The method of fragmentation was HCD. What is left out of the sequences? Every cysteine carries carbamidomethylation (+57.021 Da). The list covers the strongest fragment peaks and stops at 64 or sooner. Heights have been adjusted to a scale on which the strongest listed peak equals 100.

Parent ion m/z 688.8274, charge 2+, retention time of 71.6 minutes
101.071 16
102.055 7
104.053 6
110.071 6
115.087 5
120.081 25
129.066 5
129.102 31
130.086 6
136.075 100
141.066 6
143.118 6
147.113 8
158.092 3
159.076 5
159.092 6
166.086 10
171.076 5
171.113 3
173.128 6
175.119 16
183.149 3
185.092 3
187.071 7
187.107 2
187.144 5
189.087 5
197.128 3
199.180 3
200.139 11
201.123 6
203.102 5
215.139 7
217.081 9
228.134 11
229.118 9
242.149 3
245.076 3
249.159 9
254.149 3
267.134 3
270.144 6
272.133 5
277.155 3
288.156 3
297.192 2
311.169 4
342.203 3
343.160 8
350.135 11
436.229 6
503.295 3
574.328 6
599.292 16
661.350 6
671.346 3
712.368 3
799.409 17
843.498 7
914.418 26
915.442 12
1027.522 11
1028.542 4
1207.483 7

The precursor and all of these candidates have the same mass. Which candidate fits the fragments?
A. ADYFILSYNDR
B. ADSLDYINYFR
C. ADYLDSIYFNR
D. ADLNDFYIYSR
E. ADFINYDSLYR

Answer: C
For the b and y ions, the match counts are 4 for A, 4 for B, 7 for C, 2 for D and 2 for E.

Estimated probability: 0.99
Ion assignments: 120.081 is imm. F, 136.075 is imm. Y, 158.092 is y1-17, 159.076 is a2, 173.128 is int. SI-28, 175.119 is y1, 187.071 is b2, 201.123 is int. SI, 229.118 is int. LD, 249.159 is int. YL-28, 272.133 is y2-17, 277.155 is int. YL, 350.135 is b3, 436.229 is y3, 599.292 is y4, 799.409 is y6, 1027.522 is y8